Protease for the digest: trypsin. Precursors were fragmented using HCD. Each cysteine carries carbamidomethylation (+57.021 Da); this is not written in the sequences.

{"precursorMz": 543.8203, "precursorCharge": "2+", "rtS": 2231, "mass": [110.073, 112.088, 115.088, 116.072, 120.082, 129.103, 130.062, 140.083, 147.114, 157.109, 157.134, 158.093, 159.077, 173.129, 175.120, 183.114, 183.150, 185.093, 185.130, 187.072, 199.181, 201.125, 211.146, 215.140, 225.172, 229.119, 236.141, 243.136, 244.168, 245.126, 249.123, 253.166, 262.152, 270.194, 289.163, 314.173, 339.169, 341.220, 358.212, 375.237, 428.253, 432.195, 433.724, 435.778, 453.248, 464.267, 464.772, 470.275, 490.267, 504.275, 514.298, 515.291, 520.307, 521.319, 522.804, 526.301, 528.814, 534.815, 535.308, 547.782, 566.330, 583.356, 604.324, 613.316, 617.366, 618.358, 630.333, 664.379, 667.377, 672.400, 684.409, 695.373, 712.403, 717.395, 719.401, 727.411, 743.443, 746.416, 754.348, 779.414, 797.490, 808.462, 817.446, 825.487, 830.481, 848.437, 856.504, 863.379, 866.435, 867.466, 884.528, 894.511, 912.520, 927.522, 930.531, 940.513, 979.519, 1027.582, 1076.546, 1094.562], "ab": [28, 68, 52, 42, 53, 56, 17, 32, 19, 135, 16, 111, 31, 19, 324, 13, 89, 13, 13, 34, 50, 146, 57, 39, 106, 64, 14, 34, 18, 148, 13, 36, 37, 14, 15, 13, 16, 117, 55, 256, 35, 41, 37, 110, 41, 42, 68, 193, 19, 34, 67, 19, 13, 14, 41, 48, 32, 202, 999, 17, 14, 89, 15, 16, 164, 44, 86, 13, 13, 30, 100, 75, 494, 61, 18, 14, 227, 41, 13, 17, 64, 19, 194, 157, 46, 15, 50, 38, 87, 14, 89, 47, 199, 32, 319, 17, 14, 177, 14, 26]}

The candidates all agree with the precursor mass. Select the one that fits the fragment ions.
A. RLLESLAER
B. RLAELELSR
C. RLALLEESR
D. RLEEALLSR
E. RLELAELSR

Choice B (RLAELELSR). b and y ions matched: 5 for A, 14 for B, 8 for C, 9 for D and 11 for E.

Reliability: 0.99
Ions assigned: 535.31 [precursor-NH3 2+], 712.40 [b6], 175.12 [y1], 930.53 [y8], 375.24 [y3], 534.82 [precursor-H2O 2+], 912.52 [b8], 817.45 [y7], 470.28 [b4], 617.37 [y5], 825.49 [b7], 245.13 [y2-NH3], 201.13 [int. LS], 157.11 [y1-H2O], 158.09 [y1-NH3], 684.41 [a6], 583.36 [b5], 884.53 [a8], 695.37 [b6-NH3], 112.09 [Imm-R-NH3], 797.49 [a7], 358.21 [y3-NH3], 894.51 [b8-H2O], 746.42 [y6], 453.25 [b4-NH3], 215.14 [int. EL-CO], 262.15 [y2], 253.17 [b2-NH3], 504.28 [y4], 243.14 [int. EL], 173.13 [int. LS-CO], 808.46 [b7-NH3], 157.13 [int. LA-CO], 270.19 [b2], 566.33 [b5-NH3], 314.17 [int. LAE], 183.11 [int. LS-H2O], 185.13 [int. LA]